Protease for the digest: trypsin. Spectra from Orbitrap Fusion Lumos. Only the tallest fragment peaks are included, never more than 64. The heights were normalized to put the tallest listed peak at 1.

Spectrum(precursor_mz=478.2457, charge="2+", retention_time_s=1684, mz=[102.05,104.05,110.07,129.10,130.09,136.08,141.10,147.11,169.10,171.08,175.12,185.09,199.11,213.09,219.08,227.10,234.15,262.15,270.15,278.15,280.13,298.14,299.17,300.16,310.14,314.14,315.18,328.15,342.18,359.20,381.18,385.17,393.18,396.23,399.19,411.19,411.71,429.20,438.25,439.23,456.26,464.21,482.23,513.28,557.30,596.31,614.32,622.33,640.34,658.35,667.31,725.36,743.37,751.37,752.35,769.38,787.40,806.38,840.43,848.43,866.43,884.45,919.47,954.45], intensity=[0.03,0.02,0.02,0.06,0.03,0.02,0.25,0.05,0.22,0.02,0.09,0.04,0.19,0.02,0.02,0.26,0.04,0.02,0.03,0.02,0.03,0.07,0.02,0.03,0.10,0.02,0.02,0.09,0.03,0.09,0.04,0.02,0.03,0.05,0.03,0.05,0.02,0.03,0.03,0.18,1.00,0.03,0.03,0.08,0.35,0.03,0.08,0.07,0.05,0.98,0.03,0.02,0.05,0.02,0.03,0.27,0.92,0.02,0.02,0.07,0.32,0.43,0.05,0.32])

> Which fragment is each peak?
102.05 is E immonium | 141.10 is a2 | 169.10 is b2 | 175.12 is y1 | 185.09 is PS internal | 199.11 is TP internal | 227.10 is PE internal | 262.15 is y2 | 270.15 is a3 | 280.13 is b3-18 | 298.14 is b3 | 300.16 is TTP internal | 310.14 is PET-18 internal | 328.15 is PET internal | 342.18 is y3-17 | 359.20 is y3 | 381.18 is b4-18 | 399.19 is b4 | 429.20 is PETT internal | 438.25 is y4-18 | 439.23 is y4-17 | 456.26 is y4 | 482.23 is b5-18 | 557.30 is y5 | 640.34 is y6-18 | 658.35 is y6 | 769.38 is y7-18 | 787.40 is y7 | 866.43 is y8-18 | 884.45 is y8

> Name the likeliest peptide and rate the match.
APETTPPSR
Posterior probability: 99%
Close rivals: n/a